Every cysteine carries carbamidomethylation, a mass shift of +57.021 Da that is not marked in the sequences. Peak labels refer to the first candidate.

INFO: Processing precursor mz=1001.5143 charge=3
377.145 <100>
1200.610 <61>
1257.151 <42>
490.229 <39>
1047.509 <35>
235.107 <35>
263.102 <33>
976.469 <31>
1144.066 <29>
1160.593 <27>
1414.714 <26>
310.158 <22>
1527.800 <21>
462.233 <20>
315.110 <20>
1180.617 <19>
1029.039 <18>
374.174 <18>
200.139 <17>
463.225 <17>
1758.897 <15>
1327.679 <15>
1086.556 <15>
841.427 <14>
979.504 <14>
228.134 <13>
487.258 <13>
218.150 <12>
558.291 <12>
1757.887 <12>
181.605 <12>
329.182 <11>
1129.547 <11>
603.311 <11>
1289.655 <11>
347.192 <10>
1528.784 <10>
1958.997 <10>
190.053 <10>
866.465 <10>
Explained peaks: y2 218.150, y3 347.192, y8 866.465, y11 1180.617, y12 1327.679, y13 1414.714, y14 1527.800, y16 1757.887, y18^2+ 979.504, y19^2+ 1029.039, y20^2+ 1086.556, y21^2+ 1144.066, y22^2+ 1200.610, y23^2+ 1257.151, b2 263.102, b3 377.145, b4 490.229, b5 603.311, y2-H2O 200.139, y3-H2O 329.182, a2 235.107, a4 462.233, internal-NI 228.134, y16 M+1 1758.897
Likeliest peptide: DFNIILDDVSLTELSFGKEYTAAIEAK
Posterior probability: 0.99
Chemical formula: C136H212N30O46
Mass error: +1.3 ppm
Matched intensity: 69%
Backbone bonds with an ion: 16 of 26
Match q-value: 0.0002
Protein match: Prohibitin (Phb2, A8DYI6)
Location: 175-201
Taxon: Drosophila melanogaster
Measured neutral mass: 3001.521 Da

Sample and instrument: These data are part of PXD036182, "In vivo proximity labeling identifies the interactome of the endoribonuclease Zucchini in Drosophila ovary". Material from Drosophila melanogaster was analysed. Sample details: material: ovary; extract: streptavidin-enriched biotinylated peptides. The digest was prepared with trypsin. Peptides were fragmented with HCD and the spectra were recorded on Orbitrap Eclipse.